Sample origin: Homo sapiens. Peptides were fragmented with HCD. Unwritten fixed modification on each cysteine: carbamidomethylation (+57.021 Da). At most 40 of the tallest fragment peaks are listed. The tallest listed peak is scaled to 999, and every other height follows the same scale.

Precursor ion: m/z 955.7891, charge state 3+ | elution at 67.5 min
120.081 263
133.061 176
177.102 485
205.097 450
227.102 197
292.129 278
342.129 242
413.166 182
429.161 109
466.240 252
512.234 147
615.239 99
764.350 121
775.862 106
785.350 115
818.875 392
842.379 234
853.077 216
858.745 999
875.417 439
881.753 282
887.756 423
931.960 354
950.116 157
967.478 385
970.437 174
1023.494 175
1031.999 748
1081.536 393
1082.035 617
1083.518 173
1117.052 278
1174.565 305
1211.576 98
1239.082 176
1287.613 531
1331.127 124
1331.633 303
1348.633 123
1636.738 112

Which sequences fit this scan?
GFSPEDAVEALISNSHQLQGGFDGYAR, 99%

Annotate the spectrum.
120.081 imm. F; 177.102 a2; 205.097 b2; 227.102 internal PE; 292.129 b3; 342.129 internal PED; 413.166 internal PEDA; 429.161 internal SPED; 466.240 y4; 512.234 internal PEDAV; 615.239 b6-H2O; 785.350 y7; 818.875 y15^2; 842.379 y8; 858.745 y24^3; 875.417 y16^2; 887.756 y25^3; 931.960 y17^2; 950.116 precursor-NH3^3; 967.478 y18^2; 970.437 y9; 1023.494 y19-NH3^2; 1031.999 y19^2; 1081.536 y20^2; 1082.035 y20^2 13C; 1083.518 y10; 1117.052 y21^2; 1174.565 y22^2; 1211.576 y11; 1239.082 y23^2; 1287.613 y24^2; 1331.127 y25^2; 1331.633 y25^2 13C; 1348.633 y12; 1636.738 y15